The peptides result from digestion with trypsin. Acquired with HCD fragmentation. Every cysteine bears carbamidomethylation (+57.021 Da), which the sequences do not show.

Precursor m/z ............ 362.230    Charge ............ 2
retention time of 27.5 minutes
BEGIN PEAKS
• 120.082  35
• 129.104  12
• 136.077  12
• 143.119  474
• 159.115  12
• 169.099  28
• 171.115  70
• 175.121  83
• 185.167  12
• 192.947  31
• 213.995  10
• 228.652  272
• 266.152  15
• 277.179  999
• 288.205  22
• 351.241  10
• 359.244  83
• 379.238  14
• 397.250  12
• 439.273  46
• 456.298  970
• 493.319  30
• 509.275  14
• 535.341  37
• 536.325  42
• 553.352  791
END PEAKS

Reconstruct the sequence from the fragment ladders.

The precursor's neutral mass is 722.445 Da, given m/z 362.230 and charge 2+.

Stepping through the y ions from the C-terminus, beginning from water plus a proton (19.018):
y1 175.121: +156.103 = R
y2 288.205: +113.084 = L/I
y3 359.244: +71.039 = A
y4 456.298: +97.054 = P
y5 553.352: +97.054 = P
Subtracting the last y ion from MH+: 170.10 = a gap (could be A + V, or G + L/I, in either order)

Putting the steps together: <170.10>PPALR. This is not a full sequence. L stands for leucine or isoleucine, which have the same mass.

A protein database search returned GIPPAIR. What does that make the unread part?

GI weighs 170.106, for the gap of 170.10.
Total: 722.444 Da calculated, 722.445 Da from the precursor.

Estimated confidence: 0.99
Peaks accounted for:
m/z 143.119: a2
m/z 169.099: internal PA
m/z 171.115: b2
m/z 175.121: y1
m/z 228.652: y4++
m/z 266.152: internal PPA
m/z 277.179: y5++
m/z 288.205: y2
m/z 359.244: y3
m/z 379.238: internal IPPA
m/z 439.273: y4-NH3
m/z 456.298: y4
m/z 536.325: y5-NH3
m/z 553.352: y5